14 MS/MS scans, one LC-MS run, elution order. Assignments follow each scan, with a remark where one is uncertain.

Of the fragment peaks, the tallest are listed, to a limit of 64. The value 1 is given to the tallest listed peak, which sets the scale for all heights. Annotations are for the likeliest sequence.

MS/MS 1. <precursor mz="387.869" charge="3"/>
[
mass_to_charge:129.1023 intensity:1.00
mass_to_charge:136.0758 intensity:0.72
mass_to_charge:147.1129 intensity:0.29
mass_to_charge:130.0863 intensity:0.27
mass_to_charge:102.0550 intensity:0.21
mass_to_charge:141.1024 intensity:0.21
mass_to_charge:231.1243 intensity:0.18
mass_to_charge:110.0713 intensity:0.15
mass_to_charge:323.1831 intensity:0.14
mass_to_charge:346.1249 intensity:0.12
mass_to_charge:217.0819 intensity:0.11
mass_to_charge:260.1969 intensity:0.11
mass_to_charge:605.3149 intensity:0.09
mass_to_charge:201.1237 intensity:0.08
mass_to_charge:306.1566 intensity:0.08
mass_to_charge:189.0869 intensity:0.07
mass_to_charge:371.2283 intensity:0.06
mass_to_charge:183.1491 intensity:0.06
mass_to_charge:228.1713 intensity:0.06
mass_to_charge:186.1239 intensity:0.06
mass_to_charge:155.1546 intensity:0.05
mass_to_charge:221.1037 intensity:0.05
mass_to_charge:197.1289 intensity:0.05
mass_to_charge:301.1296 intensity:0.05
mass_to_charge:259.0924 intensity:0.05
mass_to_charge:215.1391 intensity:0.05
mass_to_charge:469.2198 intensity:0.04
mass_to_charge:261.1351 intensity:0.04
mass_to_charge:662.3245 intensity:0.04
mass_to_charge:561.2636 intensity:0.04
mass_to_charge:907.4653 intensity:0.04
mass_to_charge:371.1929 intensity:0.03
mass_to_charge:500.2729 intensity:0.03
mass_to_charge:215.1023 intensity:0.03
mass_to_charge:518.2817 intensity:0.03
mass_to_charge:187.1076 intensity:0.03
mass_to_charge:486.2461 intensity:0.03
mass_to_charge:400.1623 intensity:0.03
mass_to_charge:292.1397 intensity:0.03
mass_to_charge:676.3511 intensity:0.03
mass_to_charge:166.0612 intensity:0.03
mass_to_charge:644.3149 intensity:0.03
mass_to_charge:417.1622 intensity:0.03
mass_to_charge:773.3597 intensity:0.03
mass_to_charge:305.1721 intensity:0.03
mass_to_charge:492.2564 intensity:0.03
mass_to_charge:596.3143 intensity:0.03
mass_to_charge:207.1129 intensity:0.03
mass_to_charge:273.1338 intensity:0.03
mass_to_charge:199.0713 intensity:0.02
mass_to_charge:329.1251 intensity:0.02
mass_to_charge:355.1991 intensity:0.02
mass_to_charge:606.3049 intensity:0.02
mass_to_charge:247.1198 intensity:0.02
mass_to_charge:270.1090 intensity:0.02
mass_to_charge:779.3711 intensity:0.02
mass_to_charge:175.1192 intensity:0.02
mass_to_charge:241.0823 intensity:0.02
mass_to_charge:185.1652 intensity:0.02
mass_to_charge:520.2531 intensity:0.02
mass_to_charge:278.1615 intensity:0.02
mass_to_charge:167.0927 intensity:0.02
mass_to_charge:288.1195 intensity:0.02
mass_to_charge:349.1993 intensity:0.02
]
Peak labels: y1 147.1129, y2 260.1969, y4 518.2817, y5 605.3149, y6 676.3511, b1 186.1239, b2 323.1831, b3 486.2461, b5 644.3149, b6 773.3597, y1-H2O 129.1023, y1-NH3 130.0863, y3-H2O 371.2283, y4-H2O 500.2729, b2-H2O 305.1721, b2-NH3 306.1566, b3-NH3 469.2198, SE-CO internal 189.0869, SE-H2O internal 199.0713, SE internal 217.0819, EE-H2O internal 241.0823, EE internal 259.0924, ASE-H2O internal 270.1090, HY-CO internal 273.1338, ASE internal 288.1195, HY internal 301.1296, SEE internal 346.1249, ASEE internal 417.1622, imm E 102.0550, imm H 110.0713, imm Y 136.0758
First choice: [Carbamidomethyl]-KHYASEEIK
Assignment confidence: more likely than not
Also possible: none

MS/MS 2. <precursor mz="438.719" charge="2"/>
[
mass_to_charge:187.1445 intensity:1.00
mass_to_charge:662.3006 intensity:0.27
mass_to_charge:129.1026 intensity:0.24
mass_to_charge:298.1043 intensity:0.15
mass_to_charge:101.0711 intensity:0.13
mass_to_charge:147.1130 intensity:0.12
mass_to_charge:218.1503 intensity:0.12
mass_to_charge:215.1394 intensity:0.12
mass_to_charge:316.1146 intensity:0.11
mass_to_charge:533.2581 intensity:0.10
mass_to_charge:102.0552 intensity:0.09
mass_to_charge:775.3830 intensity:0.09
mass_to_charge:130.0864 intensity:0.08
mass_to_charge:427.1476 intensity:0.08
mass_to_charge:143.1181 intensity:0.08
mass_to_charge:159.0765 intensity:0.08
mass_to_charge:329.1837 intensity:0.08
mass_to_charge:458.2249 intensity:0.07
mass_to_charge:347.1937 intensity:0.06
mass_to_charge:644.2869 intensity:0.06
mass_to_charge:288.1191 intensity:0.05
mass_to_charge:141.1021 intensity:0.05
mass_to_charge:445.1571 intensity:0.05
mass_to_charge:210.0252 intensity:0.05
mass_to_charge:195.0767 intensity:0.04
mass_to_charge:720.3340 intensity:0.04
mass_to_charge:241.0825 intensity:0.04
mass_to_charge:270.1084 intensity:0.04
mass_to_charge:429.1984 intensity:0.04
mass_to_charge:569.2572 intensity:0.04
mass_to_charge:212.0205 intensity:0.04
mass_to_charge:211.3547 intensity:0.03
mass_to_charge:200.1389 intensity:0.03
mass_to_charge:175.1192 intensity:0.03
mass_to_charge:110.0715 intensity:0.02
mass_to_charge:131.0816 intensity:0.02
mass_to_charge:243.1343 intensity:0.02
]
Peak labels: y1 147.1130, y2 218.1503, y3 347.1937, y4 533.2581, y5 662.3006, y6 775.3830, b2 215.1394, y1-H2O 129.1026, y1-NH3 130.0864, y2-H2O 200.1389, y3-H2O 329.1837, y5-H2O 644.2869, a2 187.1445, LE internal 243.1343, EE[Carbamidomethyl]-CO internal 288.1191, EE[Carbamidomethyl]-H2O internal 298.1043, EE[Carbamidomethyl] internal 316.1146, EE[Carbamidomethyl]E-H2O internal 427.1476, LEE[Carbamidomethyl] internal 429.1984, EE[Carbamidomethyl]E internal 445.1571, imm E 102.0552
First choice: TLEE[Carbamidomethyl]EAK
Assignment confidence: more likely than not
Also possible: TLE[Carbamidomethyl]EEAK - less likely
The doubt is over which residue is modified.

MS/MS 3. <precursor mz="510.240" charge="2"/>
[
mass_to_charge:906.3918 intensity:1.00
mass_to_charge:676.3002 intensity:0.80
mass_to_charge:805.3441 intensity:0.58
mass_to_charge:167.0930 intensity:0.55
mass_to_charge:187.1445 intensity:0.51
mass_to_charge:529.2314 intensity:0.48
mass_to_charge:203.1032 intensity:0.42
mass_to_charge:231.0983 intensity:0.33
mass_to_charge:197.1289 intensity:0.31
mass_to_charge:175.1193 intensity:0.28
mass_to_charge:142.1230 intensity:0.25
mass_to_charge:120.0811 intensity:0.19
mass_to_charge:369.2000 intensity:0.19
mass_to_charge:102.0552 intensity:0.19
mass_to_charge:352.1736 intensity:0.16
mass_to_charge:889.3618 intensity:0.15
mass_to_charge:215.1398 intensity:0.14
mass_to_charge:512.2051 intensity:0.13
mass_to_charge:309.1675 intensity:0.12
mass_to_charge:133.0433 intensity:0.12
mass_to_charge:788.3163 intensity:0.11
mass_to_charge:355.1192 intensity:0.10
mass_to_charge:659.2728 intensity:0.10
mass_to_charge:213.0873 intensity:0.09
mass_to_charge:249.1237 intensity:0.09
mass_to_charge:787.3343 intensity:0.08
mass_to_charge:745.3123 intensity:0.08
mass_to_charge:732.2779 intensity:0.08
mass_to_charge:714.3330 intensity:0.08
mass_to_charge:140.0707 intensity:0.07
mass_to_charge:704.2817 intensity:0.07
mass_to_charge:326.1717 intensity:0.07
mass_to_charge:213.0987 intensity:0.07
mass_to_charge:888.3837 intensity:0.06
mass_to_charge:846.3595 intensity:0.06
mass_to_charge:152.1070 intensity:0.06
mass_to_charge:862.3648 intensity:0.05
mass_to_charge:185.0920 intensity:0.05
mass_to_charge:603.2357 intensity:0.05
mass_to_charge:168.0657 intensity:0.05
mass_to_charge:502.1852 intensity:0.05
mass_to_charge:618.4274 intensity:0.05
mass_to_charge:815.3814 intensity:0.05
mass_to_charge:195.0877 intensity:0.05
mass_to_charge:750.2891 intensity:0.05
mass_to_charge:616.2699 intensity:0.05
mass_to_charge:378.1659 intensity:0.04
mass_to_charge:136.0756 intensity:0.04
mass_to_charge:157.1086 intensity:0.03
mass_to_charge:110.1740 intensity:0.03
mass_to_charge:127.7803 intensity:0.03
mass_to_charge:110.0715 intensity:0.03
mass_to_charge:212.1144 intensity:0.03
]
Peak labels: y1 175.1193, y2 369.2000, y3 529.2314, y4 676.3002, y5 805.3441, y6 906.3918, b2 215.1398, y1-H2O 157.1086, y2-NH3 352.1736, y3-NH3 512.2051, y4-NH3 659.2728, y5-H2O 787.3343, y5-NH3 788.3163, y6-H2O 888.3837, y6-NH3 889.3618, b2-H2O 197.1289, b3-H2O 326.1717, a2 187.1445, TE-CO internal 203.1032, TE-H2O internal 213.0873, TE internal 231.0983, C[Carbamidomethyl]H[Carbamidomethyl] internal 355.1192, TEF internal 378.1659, FC[Carbamidomethyl]H[Carbamidomethyl] internal 502.1852, imm E 102.0552, imm H 110.0715, imm F 120.0811, imm C(cam) 133.0433
First choice: ITEFC[Carbamidomethyl]H[Carbamidomethyl]R
Assignment confidence: highly likely
Also possible: none
Order taken from the database: none

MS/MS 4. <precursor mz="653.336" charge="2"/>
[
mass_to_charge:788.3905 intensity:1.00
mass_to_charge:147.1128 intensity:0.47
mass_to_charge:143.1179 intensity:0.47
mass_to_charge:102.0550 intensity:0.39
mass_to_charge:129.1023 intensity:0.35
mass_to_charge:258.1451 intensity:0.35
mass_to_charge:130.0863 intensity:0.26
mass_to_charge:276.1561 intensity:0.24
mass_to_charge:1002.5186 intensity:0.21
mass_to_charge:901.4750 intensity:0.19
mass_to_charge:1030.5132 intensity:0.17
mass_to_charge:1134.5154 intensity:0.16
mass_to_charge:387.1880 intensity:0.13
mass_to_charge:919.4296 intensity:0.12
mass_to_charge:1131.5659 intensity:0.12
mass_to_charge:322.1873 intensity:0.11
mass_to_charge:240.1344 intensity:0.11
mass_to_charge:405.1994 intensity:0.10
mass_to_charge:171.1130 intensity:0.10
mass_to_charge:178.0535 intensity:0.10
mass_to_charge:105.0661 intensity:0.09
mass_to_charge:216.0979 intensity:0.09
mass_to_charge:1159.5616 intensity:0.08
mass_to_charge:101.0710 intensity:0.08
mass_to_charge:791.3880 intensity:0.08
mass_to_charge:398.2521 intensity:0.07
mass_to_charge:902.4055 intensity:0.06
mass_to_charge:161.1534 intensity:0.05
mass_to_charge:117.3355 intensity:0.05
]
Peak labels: y1 147.1128, y2 276.1561, y3 405.1994, b3 398.2521, b7 788.3905, b8 901.4750, b9 1030.5132, b10 1159.5616, y1-H2O 129.1023, y1-NH3 130.0863, y2-H2O 258.1451, y3-H2O 387.1880, a9 1002.5186, a10 1131.5659, imm E 102.0550
First choice: [Carbamidomethyl]-RLASTSDIEEK
Assignment confidence: more likely than not
Also possible: none

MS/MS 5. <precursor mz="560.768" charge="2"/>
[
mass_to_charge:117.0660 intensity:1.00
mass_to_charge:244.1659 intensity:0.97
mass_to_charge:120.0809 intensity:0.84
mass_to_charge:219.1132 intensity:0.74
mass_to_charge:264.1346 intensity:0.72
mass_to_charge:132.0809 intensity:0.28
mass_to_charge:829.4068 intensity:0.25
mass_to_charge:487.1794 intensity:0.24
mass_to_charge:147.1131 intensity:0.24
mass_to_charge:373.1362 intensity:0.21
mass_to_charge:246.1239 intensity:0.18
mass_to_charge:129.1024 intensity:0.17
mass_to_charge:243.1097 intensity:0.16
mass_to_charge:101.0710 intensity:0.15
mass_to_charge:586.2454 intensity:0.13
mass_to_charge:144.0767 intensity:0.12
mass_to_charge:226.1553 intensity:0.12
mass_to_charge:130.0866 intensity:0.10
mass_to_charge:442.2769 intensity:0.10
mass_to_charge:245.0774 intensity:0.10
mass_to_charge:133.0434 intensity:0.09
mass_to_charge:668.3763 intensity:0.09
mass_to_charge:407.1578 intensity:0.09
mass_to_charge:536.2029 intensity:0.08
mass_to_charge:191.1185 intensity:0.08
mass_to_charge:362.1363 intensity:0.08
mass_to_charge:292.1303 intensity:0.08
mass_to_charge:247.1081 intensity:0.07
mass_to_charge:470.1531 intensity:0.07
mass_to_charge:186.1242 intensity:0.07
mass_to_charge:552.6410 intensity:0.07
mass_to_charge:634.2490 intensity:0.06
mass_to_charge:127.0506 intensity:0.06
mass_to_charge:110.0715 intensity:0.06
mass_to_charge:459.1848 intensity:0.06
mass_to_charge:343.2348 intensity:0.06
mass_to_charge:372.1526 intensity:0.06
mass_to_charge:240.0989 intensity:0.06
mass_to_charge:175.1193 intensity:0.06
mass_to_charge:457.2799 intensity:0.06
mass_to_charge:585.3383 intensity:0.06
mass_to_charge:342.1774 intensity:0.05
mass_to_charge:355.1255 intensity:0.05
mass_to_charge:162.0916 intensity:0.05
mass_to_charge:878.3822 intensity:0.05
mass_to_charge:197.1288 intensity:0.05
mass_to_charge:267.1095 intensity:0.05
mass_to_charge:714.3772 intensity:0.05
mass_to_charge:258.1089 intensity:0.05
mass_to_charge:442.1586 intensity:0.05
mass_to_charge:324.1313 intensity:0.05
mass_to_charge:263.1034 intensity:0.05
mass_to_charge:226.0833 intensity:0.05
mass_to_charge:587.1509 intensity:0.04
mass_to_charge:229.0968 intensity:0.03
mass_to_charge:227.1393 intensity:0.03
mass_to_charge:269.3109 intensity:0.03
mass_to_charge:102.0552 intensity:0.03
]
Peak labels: y1 147.1131, y2 244.1659, y3 343.2348, y4 457.2799, y5 585.3383, y6 714.3772, y7 829.4068, b2 292.1303, b3 407.1578, b4 536.2029, y1-H2O 129.1024, y1-NH3 130.0866, y2-H2O 226.1553, y2-NH3 227.1393, a1 117.0660, a2 264.1346, VP internal 197.1288, EQ-H2O internal 240.0989, QN internal 243.1097, DE internal 245.0774, EQ internal 258.1089, FD internal 263.1034, QNV internal 342.1774, DEQ-H2O internal 355.1255, EQN internal 372.1526, DEQ internal 373.1362, DEQN internal 487.1794, imm Q 101.0710, imm E 102.0552, imm F 120.0809
First choice: [Carbamidomethyl]-SFDEQNVPK
Assignment confidence: more likely than not
Also possible: none

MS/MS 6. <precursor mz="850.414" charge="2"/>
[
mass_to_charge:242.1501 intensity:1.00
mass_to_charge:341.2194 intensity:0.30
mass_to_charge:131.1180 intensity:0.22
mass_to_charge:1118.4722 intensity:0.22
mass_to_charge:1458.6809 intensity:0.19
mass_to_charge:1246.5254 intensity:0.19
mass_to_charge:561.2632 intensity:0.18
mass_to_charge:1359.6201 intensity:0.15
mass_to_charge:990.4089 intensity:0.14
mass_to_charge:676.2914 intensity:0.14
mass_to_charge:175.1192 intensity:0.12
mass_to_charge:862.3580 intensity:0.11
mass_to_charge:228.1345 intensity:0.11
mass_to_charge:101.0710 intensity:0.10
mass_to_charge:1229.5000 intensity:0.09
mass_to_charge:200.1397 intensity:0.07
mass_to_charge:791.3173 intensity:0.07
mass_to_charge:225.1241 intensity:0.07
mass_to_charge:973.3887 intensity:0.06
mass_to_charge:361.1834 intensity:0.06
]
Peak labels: y1 175.1192, y2 361.1834, y4 561.2632, y5 676.2914, y6 791.3173, y7 862.3580, y8 990.4089, y9 1118.4722, y10 1246.5254, y11 1359.6201, y12 1458.6809, b2 242.1501, b3 341.2194, y8-NH3 973.3887, y10-NH3 1229.5000, b2-NH3 225.1241, QV-CO internal 200.1397, QV internal 228.1345, imm Q 101.0710
First choice: IQVLQQQADDAEE[Carbamidomethyl]R
Assignment confidence: more likely than not
Also possible: IQVLQQQADDAE[Carbamidomethyl]ER - less likely
The doubt is over which residue is modified.

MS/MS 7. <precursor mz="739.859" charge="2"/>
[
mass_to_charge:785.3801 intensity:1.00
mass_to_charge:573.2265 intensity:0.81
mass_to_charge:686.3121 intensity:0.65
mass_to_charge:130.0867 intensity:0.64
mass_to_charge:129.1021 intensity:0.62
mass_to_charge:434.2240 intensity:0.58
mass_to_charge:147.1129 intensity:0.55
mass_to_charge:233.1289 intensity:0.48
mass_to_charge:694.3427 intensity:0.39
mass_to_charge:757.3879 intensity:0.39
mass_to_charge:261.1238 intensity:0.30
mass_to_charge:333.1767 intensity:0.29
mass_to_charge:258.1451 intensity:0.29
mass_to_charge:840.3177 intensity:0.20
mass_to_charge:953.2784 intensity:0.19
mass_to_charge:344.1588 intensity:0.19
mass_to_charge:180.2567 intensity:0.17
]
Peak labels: y1 147.1129, y3 333.1767, y4 434.2240, y6 694.3427, b4 573.2265, b5 686.3121, b6 785.3801, y1-H2O 129.1021, y1-NH3 130.0867, y2-H2O 258.1451, a6 757.3879, PY-CO internal 233.1289, PY internal 261.1238
First choice: [Carbamidomethyl]-DREDLVPYTGEK
Assignment confidence: about even
Also possible: DRE[Carbamidomethyl]DLVPYTGEK - less likely; D[Carbamidomethyl]REDLVPYTGEK - less likely
The doubt is over which residue is modified.

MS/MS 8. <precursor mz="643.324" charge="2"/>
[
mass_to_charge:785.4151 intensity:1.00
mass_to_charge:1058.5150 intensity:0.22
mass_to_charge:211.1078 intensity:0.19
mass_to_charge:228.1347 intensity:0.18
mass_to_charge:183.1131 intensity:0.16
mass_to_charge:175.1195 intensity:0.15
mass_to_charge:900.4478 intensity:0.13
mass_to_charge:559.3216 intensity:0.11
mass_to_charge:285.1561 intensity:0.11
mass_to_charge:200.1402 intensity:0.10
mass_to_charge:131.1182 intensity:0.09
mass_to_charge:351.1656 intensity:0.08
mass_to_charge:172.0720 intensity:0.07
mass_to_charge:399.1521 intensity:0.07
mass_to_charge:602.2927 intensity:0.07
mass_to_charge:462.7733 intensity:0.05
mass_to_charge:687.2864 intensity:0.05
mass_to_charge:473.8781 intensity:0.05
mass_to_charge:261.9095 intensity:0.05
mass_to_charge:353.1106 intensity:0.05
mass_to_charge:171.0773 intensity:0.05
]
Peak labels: y1 175.1195, y4 559.3216, y6 785.4151, y7 900.4478, y9 1058.5150, b2 228.1347, b3 285.1561, b2-NH3 211.1078, a2 200.1402, NG internal 172.0720, PED[Carbamidomethyl] internal 399.1521
First choice: LNGTDPED[Carbamidomethyl]VIR
Assignment confidence: more likely than not
Also possible: LNGTDPE[Carbamidomethyl]DVIR - less likely
The doubt is over which residue is modified.

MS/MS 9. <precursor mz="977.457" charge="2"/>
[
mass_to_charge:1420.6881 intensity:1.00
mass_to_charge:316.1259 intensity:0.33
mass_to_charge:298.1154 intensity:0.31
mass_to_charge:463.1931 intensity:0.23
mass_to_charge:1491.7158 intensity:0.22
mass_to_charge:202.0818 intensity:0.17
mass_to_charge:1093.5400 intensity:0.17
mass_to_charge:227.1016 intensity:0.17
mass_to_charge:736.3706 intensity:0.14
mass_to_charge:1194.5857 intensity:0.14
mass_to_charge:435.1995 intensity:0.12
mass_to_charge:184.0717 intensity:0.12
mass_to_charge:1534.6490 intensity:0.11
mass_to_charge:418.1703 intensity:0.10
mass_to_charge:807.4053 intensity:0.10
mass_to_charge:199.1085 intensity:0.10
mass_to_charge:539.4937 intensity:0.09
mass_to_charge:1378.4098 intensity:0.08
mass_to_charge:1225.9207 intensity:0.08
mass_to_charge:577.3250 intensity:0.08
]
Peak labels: y6 736.3706, y7 807.4053, y10 1093.5400, y11 1194.5857, y13 1420.6881, y14 1491.7158, b2 202.0818, b3 316.1259, b4 463.1931, b2-H2O 184.0717, b3-H2O 298.1154, a4 435.1995, PE-CO internal 199.1085, PE internal 227.1016
First choice: [Carbamidomethyl]-GSNFAPETGQTAGQFQTR
Assignment confidence: about even
Also possible: none

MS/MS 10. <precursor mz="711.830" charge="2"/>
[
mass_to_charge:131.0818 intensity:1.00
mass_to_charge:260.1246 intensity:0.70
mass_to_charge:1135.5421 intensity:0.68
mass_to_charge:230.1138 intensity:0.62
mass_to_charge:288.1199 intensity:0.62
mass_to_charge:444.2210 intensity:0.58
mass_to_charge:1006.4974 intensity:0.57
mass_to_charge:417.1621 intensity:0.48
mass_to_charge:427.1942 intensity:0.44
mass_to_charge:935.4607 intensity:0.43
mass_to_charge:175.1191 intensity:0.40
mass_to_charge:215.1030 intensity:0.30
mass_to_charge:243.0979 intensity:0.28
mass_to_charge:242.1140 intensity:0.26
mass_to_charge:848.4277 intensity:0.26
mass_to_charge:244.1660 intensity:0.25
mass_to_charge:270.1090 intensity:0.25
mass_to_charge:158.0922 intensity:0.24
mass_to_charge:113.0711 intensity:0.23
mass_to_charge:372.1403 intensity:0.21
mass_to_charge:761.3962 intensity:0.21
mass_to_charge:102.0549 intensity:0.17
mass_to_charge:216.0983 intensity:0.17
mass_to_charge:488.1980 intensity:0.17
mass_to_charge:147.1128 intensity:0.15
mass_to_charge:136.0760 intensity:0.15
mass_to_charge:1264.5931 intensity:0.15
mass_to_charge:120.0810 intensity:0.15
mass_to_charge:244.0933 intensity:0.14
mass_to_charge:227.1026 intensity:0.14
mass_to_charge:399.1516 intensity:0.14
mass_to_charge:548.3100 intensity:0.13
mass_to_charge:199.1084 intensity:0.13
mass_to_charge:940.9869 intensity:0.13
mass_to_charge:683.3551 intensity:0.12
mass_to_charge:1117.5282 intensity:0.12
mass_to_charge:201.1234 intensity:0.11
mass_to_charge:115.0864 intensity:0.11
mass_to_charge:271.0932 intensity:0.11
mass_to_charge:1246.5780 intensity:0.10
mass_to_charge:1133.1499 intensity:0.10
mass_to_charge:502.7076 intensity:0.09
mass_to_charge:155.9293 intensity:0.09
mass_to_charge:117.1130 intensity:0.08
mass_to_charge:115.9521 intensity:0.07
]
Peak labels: y1 175.1191, y4 444.2210, y7 761.3962, y8 848.4277, y9 935.4607, y10 1006.4974, y11 1135.5421, y12 1264.5931, b2 288.1199, b3 417.1621, b4 488.1980, y1-NH3 158.0922, y4-NH3 427.1942, y11-H2O 1117.5282, y12-H2O 1246.5780, b2-H2O 270.1090, b3-H2O 399.1516, a1 131.0818, a2 260.1246, imm E 102.0549, imm F 120.0810
First choice: [Carbamidomethyl]-TEEASSGFLPGDR
Assignment confidence: about even
Also possible: TE[Carbamidomethyl]EASSGFLPGDR - less likely
The doubt is over which residue is modified.

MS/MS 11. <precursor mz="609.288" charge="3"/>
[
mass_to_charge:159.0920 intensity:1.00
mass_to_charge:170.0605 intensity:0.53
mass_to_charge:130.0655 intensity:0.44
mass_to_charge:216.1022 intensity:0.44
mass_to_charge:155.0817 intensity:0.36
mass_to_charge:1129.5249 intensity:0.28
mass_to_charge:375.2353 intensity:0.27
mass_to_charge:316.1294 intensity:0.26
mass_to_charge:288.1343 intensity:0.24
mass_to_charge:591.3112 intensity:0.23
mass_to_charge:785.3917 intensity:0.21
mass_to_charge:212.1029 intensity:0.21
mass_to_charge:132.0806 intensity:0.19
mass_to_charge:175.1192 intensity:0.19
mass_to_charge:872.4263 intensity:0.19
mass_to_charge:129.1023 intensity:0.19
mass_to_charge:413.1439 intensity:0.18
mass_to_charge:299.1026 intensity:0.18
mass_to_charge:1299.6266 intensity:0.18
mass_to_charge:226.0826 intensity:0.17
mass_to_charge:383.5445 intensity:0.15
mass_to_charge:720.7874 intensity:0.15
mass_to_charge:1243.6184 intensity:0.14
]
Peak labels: y1 175.1192, y3 375.2353, y5 591.3112, y6 785.3917, y7 872.4263, y10 1129.5249, y12 1299.6266, b2 316.1294, b3-NH3 413.1439, a2 288.1343, PG internal 155.0817, NP internal 212.1029, imm W 159.0920
First choice: WENPGLGAESH[Carbamidomethyl]TDSLR
Assignment confidence: more likely than not
Also possible: none

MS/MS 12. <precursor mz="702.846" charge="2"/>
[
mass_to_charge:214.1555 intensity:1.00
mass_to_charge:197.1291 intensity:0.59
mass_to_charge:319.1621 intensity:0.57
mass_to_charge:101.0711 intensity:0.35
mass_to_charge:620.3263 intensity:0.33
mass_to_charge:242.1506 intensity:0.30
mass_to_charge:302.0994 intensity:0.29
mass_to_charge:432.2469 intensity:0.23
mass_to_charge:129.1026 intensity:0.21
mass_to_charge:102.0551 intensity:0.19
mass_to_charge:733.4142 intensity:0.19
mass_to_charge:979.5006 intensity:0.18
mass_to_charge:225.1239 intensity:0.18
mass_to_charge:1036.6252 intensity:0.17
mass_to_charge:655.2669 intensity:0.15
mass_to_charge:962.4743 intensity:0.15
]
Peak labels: y2 319.1621, y3 432.2469, y5 620.3263, y6 733.4142, b2 242.1506, y1-H2O 129.1026, b2-NH3 225.1239, a1 101.0711, a2 214.1555, DEG internal 302.0994, imm E 102.0551
First choice: QLDEGEISTID[Carbamidomethyl]K
Assignment confidence: about even
Also possible: none

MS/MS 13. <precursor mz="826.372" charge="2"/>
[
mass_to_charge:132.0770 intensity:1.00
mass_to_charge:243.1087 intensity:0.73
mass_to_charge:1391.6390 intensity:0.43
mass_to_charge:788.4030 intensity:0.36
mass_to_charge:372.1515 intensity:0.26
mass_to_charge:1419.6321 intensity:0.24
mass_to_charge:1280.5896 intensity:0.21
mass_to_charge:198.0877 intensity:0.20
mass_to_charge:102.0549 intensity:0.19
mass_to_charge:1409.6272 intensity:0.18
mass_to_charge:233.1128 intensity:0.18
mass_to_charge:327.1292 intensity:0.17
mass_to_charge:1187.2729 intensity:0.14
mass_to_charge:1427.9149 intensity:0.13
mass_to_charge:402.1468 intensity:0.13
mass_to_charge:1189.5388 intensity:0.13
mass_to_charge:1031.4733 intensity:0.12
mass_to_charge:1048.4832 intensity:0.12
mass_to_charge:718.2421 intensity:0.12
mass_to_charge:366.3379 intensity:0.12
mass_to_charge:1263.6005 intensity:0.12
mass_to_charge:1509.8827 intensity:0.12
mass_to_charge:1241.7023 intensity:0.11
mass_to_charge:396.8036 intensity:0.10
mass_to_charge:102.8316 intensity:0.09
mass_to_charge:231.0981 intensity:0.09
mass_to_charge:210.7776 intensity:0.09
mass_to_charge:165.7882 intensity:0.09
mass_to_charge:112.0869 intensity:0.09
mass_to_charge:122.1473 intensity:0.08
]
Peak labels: y2 233.1128, y11 1280.5896, y12 1409.6272, b2 243.1087, b3 372.1515, b6 788.4030, b10 1189.5388, b12 1419.6321, a12 1391.6390, TE internal 231.0981, imm E 102.0549, imm R-NH3 112.0869
First choice: [Carbamidomethyl]-GQEFLRPC[Carbamidomethyl]GSTEVD
Assignment confidence: less likely
Also possible: none

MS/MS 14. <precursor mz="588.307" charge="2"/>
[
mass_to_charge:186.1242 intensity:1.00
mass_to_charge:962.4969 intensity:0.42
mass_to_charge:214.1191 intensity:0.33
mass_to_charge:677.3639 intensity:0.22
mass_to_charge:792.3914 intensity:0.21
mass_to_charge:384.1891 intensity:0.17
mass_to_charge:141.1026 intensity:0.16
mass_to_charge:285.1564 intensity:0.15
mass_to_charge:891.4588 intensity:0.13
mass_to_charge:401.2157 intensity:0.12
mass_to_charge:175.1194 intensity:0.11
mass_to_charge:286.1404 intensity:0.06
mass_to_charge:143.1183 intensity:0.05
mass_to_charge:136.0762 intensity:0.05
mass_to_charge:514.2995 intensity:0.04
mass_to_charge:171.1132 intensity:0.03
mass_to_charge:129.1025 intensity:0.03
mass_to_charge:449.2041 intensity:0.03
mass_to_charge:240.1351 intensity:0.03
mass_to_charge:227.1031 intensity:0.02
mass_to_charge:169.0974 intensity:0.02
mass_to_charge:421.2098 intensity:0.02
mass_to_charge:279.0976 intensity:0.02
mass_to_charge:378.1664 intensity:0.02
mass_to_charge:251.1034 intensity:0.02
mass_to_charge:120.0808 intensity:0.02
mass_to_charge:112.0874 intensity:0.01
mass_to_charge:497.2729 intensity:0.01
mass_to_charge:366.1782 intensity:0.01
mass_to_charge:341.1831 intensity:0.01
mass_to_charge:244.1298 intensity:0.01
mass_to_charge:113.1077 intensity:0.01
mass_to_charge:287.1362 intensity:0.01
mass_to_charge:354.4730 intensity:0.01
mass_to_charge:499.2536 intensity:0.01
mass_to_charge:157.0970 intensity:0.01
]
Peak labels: y1 175.1194, y3 401.2157, y4 514.2995, y5 677.3639, y6 792.3914, y7 891.4588, y8 962.4969, b2 214.1191, b3 285.1564, b5 499.2536, y2-NH3 287.1362, y3-NH3 384.1891, y4-NH3 497.2729, a2 186.1242, VA-CO internal 143.1183, VA internal 171.1132, PE internal 227.1031, DY-CO internal 251.1034, DY internal 279.0976, AVD internal 286.1404, VDY internal 378.1664, AVDY internal 449.2041, imm R-NH3 112.0874, imm Y 136.0762
First choice: [Carbamidomethyl]-GVAVDYLPER
Assignment confidence: more likely than not
Also possible: none

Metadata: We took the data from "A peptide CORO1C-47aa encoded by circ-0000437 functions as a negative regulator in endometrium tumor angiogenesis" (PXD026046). Species of origin: Homo sapiens. Proteins bound to the tagged peptide were pulled down from two endometrial cancer cell lines with anti-HA antibody and compared with IgG control pull-downs to find interaction partners. Conditions of this sample: strain: Ishikawa; material: cells; treatment: anti-HA immunoprecipitation. Protein digestion was performed with trypsin. The instrument in this experiment was LTQ Orbitrap Elite; ions were fragmented by HCD.